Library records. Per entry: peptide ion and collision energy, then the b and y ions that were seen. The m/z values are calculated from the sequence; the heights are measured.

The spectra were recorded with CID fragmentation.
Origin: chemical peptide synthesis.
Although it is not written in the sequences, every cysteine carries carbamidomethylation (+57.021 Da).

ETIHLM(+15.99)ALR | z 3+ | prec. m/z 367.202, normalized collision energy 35
144.605 = 1 <y2++>; 175.119 = 2 <y1>; 180.124 = 1 <y3++>; 231.098 = 1 <b2>; 241.124 = 1 <b4++>;
253.641 = 7 <y4++>; 288.203 = 5 <y2>; 310.183 = 23 <y5++>; 344.182 = 2 <b3>; 359.240 = 32 <y3>;
371.184 = 1 <b6++>; 378.713 = 100 <y6++>; 406.702 = 1 <b7++>; 435.255 = 18 <y7++>; 463.244 = 13 <b8++>;
481.241 = 1 <b4>; 506.276 = 3 <y4>; 594.325 = 1 <b5>; 619.360 = 1 <y5>; 741.360 = 1 <b6>;
812.397 = 1 <b7>

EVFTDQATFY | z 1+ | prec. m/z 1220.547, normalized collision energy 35
376.187 = 1 <b3>; 430.197 = 1 <y3>; 477.234 = 1 <b4>; 501.234 = 1 <y4>; 592.261 = 2 <b5>;
629.293 = 5 <y5>; 720.320 = 6 <b6>; 744.320 = 1 <y6>; 791.357 = 20 <b7>; 845.368 = 3 <y7>;
892.405 = 33 <b8>; 992.436 = 10 <y8>; 1039.473 = 100 <b9>; 1091.504 = 1 <y9>

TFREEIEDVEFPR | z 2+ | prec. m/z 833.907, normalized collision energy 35
249.123 = 1 <b2>; 272.172 = 3 <y2>; 405.224 = 4 <b3>; 419.240 = 30 <y3>; 446.214 = 1 <y7++>;
510.735 = 1 <b8++>; 534.267 = 4 <b4>; 548.283 = 2 <y4>; 560.269 = 1 <b9++>; 567.277 = 1 <y9++>;
647.351 = 98 <y5>; 663.310 = 11 <b5>; 698.325 = 1 <b11++>; 709.849 = 4 <y11++>; 746.851 = 2 <b12++>;
762.378 = 17 <y6>; 776.394 = 3 <b6>; 783.383 = 5 <y12++>; 891.421 = 9 <y7>; 905.436 = 12 <b7>;
1004.505 = 16 <y8>; 1020.463 = 100 <b8>; 1119.532 = 4 <b9>; 1133.547 = 6 <y9>; 1248.574 = 30 <b10>;
1262.590 = 11 <y10>; 1395.643 = 12 <b11>; 1418.691 = 1 <y11>; 1492.695 = 2 <b12>

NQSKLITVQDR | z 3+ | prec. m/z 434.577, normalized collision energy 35
175.119 = 4 <y1>; 209.606 = 8 <y3++>; 243.109 = 26 <b2>; 259.140 = 16 <y4++>; 286.164 = 1 <b5++>;
290.146 = 11 <y2>; 309.664 = 35 <y5++>; 330.141 = 2 <b3>; 342.706 = 16 <b6++>; 366.206 = 6 <y6++>;
393.229 = 20 <b7++>; 418.204 = 84 <y3>; 442.764 = 6 <b8++>; 458.236 = 3 <b4>; 486.795 = 6 <y8++>;
506.793 = 4 <b9++>; 517.273 = 38 <y4>; 530.311 = 100 <y9++>; 564.306 = 3 <b10++>; 571.320 = 18 <b5>;
594.341 = 8 <y10++>; 618.321 = 63 <y5>; 684.404 = 18 <b6>; 731.405 = 3 <y6>; 785.452 = 7 <b7>;
844.489 = 2 <y7>; 884.520 = 1 <b8>

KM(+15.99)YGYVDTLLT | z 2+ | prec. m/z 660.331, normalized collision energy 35
233.150 = 7 <y2>; 276.138 = 1 <b2>; 330.147 = 1 <b5++>; 346.234 = 1 <y3>; 439.201 = 1 <b3>;
447.281 = 1 <y4>; 487.718 = 3 <b8++>; 496.222 = 2 <b4>; 544.260 = 31 <b9++>; 562.308 = 4 <y5>;
600.802 = 100 <b10++>; 659.286 = 1 <b5>; 758.354 = 12 <b6>; 824.440 = 1 <y7>; 873.381 = 3 <b7>;
881.461 = 1 <y8>; 974.429 = 4 <b8>; 1044.525 = 2 <y9>; 1087.513 = 29 <b9>; 1191.560 = 1 <y10>;
1200.597 = 2 <b10>

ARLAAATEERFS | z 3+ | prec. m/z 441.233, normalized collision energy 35
171.118 = 35 <b3++>; 205.113 = 1 <y3++>; 206.637 = 1 <b4++>; 228.146 = 4 <b2>; 242.156 = 16 <b5++>;
253.118 = 6 <y2>; 269.635 = 4 <y4++>; 277.674 = 10 <b6++>; 328.198 = 47 <b7++>; 334.156 = 20 <y5++>;
384.680 = 77 <y6++>; 392.719 = 58 <b8++>; 409.219 = 26 <y3>; 412.267 = 26 <b4>; 420.198 = 13 <y7++>;
457.241 = 24 <b9++>; 483.304 = 24 <b5>; 491.235 = 1 <y9++>; 535.291 = 30 <b10++>; 538.262 = 89 <y4>;
554.341 = 41 <b6>; 608.825 = 100 <b11++>; 655.389 = 16 <b7>; 667.305 = 39 <y5>; 768.352 = 7 <y6>;
784.431 = 2 <b8>; 839.389 = 1 <y7>; 910.427 = 1 <y8>

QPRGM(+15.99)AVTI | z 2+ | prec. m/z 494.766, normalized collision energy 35
220.124 = 1 <b4++>; 226.119 = 1 <b2>; 233.150 = 100 <y2>; 293.642 = 1 <b5++>; 329.160 = 1 <b6++>;
332.218 = 3 <y3>; 378.695 = 10 <b7++>; 382.210 = 2 <y7++>; 382.220 = 2 <b3>; 403.255 = 2 <y4>;
429.219 = 62 <b8++>; 430.737 = 2 <y8++>; 439.241 = 1 <b4>; 550.291 = 1 <y5>; 586.277 = 2 <b5>;
607.312 = 1 <y6>; 657.314 = 3 <b6>; 756.382 = 56 <b7>; 763.413 = 1 <y7>; 857.430 = 6 <b8>;
860.466 = 1 <y8>

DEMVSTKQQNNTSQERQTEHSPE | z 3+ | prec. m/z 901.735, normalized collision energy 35
299.627 = 1 <y5++>; 332.145 = 5 <y3>; 350.151 = 1 <y6++>; 376.117 = 9 <b3>; 396.184 = 1 <b7++>;
414.180 = 1 <y7++>; 460.213 = 1 <b8++>; 469.204 = 2 <y4>; 475.186 = 3 <b4>; 492.231 = 2 <y8++>;
524.242 = 1 <b9++>; 556.752 = 2 <y9++>; 562.218 = 1 <b5>; 581.264 = 1 <b10++>; 598.247 = 1 <y5>;
620.781 = 1 <y10++>; 638.285 = 1 <b11++>; 663.265 = 2 <b6>; 664.297 = 1 <y11++>; 699.294 = 2 <y6>;
714.821 = 2 <y12++>; 732.325 = 1 <b13++>; 791.360 = 17 <b7>; 796.354 = 8 <b14++>; 828.864 = 16 <y14++>;
860.876 = 4 <b15++>; 892.893 = 18 <y15++>; 919.419 = 2 <b8>; 938.926 = 7 <b16++>; 956.923 = 7 <y16++>;
983.454 = 4 <y8>; 1002.956 = 4 <b17++>; 1020.970 = 12 <y17++>; 1047.478 = 2 <b9>; 1053.479 = 3 <b18++>;
1071.494 = 11 <y18++>; 1112.497 = 1 <y9>; 1115.010 = 41 <y19++>; 1118.001 = 19 <b19++>; 1161.521 = 1 <b10>;
1164.544 = 15 <y20++>; 1186.530 = 39 <b20++>; 1230.046 = 100 <b21++>; 1230.064 = 100 <y21++>; 1240.555 = 2 <y10>;
1275.563 = 1 <b11>; 1294.586 = 1 <y22++>; 1327.587 = 1 <y11>; 1376.611 = 1 <b12>; 1428.635 = 1 <y12>;
1463.643 = 1 <b13>; 1542.678 = 1 <y13>; 1591.702 = 1 <b14>; 1656.721 = 1 <y14>; 1720.744 = 1 <b15>;
1784.779 = 1 <y15>

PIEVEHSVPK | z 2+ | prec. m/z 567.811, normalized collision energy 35
211.144 = 24 <b2>; 244.166 = 59 <y2>; 284.166 = 3 <y5++>; 340.187 = 25 <b3>; 343.234 = 10 <y3>;
353.182 = 11 <b6++>; 398.222 = 16 <y7++>; 430.266 = 26 <y4>; 439.255 = 20 <b4>; 446.232 = 23 <b8++>;
462.743 = 36 <y8++>; 494.759 = 23 <b9++>; 519.285 = 100 <y9++>; 568.298 = 2 <b5>; 696.367 = 29 <y6>;
705.357 = 21 <b6>; 792.389 = 10 <b7>; 795.436 = 31 <y7>; 891.457 = 75 <b8>; 924.479 = 62 <y8>;
988.510 = 87 <b9>; 1037.563 = 12 <y9>

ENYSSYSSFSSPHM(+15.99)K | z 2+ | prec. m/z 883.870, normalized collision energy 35
294.148 = 16 <y2>; 407.156 = 7 <b3>; 425.200 = 2 <y7++>; 431.207 = 21 <y3>; 494.188 = 4 <b4>;
512.232 = 2 <y9++>; 528.260 = 71 <y4>; 581.220 = 4 <b5>; 593.763 = 4 <y10++>; 615.292 = 39 <y5>;
637.280 = 8 <y11++>; 680.796 = 19 <y12++>; 702.324 = 62 <y6>; 737.299 = 7 <b13++>; 744.284 = 11 <b6>;
762.327 = 58 <y13++>; 810.817 = 9 <b14++>; 819.349 = 37 <y14++>; 831.316 = 14 <b7>; 849.392 = 47 <y7>;
918.348 = 6 <b8>; 936.424 = 56 <y8>; 1023.456 = 100 <y9>; 1065.416 = 7 <b9>; 1152.448 = 11 <b10>;
1186.520 = 65 <y10>; 1239.480 = 8 <b11>; 1273.552 = 40 <y11>; 1336.533 = 2 <b12>; 1360.584 = 34 <y12>;
1473.592 = 20 <b13>; 1523.647 = 6 <y13>; 1620.627 = 5 <b14>; 1637.690 = 1 <y14>

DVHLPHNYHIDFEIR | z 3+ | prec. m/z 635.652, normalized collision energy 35
209.126 = 1 <y3++>; 215.103 = 2 <b2>; 233.126 = 1 <b4++>; 281.653 = 1 <b5++>; 288.203 = 12 <y2>;
340.174 = 2 <y5++>; 350.182 = 5 <b6++>; 352.162 = 21 <b3>; 396.716 = 1 <y6++>; 407.204 = 7 <b7++>;
417.246 = 3 <y3>; 465.246 = 20 <b4>; 546.777 = 4 <y8++>; 557.265 = 13 <b9++>; 562.298 = 4 <b5>;
564.314 = 62 <y4>; 603.799 = 22 <y9++>; 613.807 = 20 <b10++>; 671.320 = 7 <b11++>; 672.328 = 14 <y10++>;
679.341 = 12 <y5>; 699.357 = 4 <b6>; 720.855 = 100 <y11++>; 744.855 = 3 <b12++>; 777.397 = 26 <y12++>;
792.425 = 12 <y6>; 809.376 = 23 <b13++>; 813.400 = 5 <b7>; 845.926 = 6 <y13++>; 865.918 = 1 <b14++>;
895.460 = 3 <y14++>; 929.484 = 5 <y7>; 976.464 = 3 <b8>; 1092.547 = 2 <y8>; 1113.522 = 1 <b9>;
1206.590 = 4 <y9>; 1226.607 = 1 <b10>; 1440.702 = 1 <y11>; 1617.745 = 1 <b13>